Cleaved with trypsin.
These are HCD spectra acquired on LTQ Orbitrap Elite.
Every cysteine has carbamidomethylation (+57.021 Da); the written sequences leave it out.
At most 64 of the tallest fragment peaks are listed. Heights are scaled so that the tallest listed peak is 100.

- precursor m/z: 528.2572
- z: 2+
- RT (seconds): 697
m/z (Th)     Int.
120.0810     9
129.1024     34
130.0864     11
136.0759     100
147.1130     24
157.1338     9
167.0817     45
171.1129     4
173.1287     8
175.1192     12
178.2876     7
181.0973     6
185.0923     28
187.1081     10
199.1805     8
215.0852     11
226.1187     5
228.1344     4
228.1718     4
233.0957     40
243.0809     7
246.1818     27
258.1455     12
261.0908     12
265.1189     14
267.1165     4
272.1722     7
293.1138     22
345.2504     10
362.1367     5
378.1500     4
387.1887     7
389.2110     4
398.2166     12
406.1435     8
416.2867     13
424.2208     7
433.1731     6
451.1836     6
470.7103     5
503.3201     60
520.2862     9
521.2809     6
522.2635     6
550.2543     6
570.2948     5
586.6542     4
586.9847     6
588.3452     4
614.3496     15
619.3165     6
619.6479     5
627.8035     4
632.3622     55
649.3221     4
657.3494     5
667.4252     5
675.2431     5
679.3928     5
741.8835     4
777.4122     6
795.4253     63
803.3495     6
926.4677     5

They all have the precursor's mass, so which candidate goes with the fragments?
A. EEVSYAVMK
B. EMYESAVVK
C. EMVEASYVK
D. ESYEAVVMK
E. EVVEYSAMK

B.

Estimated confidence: 99%
Marked peaks: [(129.1024, "y1-H2O"), (130.0864, "y1-NH3"), (136.0759, "immonium Y"), (147.1130, "y1"), (171.1129, "int(AV)"), (228.1718, "y2-H2O"), (233.0957, "a2"), (243.0809, "b2-H2O"), (246.1818, "y2"), (258.1455, "int(SAV)"), (261.0908, "b2"), (265.1189, "int(YE-CO)"), (293.1138, "int(YE)"), (345.2504, "y3"), (387.1887, "int(ESAV)"), (389.2110, "y7-H2O++"), (398.2166, "y7++"), (406.1435, "b3-H2O"), (416.2867, "y4"), (451.1836, "int(YESA)"), (503.3201, "y5"), (614.3496, "y6-H2O"), (632.3622, "y6"), (777.4122, "y7-H2O"), (795.4253, "y7"), (926.4677, "y8")]